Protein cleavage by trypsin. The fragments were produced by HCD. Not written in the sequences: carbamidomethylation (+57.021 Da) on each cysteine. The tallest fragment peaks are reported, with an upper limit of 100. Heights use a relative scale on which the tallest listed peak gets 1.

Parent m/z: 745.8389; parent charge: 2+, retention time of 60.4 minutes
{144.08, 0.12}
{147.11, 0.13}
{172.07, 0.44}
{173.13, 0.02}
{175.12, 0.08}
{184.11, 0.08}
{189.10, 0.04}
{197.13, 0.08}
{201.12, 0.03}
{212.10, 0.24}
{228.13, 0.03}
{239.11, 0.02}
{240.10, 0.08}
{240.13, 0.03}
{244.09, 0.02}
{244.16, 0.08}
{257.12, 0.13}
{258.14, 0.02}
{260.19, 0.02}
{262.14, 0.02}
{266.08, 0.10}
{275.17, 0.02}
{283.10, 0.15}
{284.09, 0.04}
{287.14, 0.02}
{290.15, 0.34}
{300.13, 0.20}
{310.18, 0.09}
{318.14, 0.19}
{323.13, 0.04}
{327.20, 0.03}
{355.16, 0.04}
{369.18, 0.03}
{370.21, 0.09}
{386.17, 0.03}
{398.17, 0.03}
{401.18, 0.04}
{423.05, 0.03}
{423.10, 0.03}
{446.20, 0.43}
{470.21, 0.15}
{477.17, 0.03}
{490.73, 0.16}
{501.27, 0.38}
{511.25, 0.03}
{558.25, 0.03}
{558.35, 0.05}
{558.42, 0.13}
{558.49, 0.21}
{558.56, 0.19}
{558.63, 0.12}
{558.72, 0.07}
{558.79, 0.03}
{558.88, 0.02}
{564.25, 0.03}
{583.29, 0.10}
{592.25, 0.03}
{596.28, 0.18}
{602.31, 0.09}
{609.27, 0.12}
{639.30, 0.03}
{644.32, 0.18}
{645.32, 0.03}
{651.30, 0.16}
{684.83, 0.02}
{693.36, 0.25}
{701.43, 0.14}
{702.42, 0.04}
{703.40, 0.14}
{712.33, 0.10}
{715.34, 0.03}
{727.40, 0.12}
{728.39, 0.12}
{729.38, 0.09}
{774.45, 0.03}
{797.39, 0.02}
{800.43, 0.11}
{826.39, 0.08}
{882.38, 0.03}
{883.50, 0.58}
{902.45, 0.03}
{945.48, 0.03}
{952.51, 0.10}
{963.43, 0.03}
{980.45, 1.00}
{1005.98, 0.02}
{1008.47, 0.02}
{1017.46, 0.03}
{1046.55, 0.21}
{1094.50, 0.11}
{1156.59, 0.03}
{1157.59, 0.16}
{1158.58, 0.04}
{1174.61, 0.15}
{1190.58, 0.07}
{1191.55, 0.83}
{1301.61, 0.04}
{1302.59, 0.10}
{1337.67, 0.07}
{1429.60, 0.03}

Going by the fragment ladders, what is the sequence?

The 2+ precursor at m/z 745.8389 corresponds to a neutral mass of 1489.663 Da.

Reading the y ions from the C-terminus, with water plus a proton (19.018) as the start:
y1 147.11: +128.09 = K
y2 310.18: +163.07 = Y
y3 470.21: +160.03 = C(+57.02)
y4 583.29: +113.08 = L/I
y5 712.33: +129.04 = E
y6 826.39: +114.06 = N
y8 980.45: +154.06 = a gap, perhaps G + P
y9 1094.50: +114.05 = N
y10 1191.55: +97.05 = P
Mass difference, last y ion to MH+: 299.12 = residues not identified by this step

b ladder, read from the N-terminal end, beginning with a proton (1.007):
b ion 172.07: +171.06 = a gap, perhaps G + N
b ion 300.13: +128.06 = Q

That gives {171.06}QPN{154.06}NELCYK; these steps do not settle the rest. Any L could be I.

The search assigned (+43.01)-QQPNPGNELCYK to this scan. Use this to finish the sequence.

(+43.01)-Q accounts for the 171.06 gap (calc. 171.064).
PG accounts for the 154.06 gap (calc. 154.074).
Total: 1489.662 Da calculated, 1489.663 Da from the precursor.

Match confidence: 0.99
Ion assignments:
147.11 y1 +K
310.18 y2 +Y
470.21 y3 +C
583.29 y4 +L
712.33 y5 +E
826.39 y6 +N
980.45 y8 +PG
490.73 y8²⁺
1094.50 y9 +N
1191.55 y10 +P
596.28 y10²⁺
172.07 b1 +(+43.01)-Q
300.13 b2 +Q
963.43 y8-NH3
1301.61 y11-H2O
1302.59 y11-NH3
651.30 y11-H2O²⁺
283.10 b2-NH3
144.08 a1
398.17 internal-PGNE
511.25 internal-PGNEL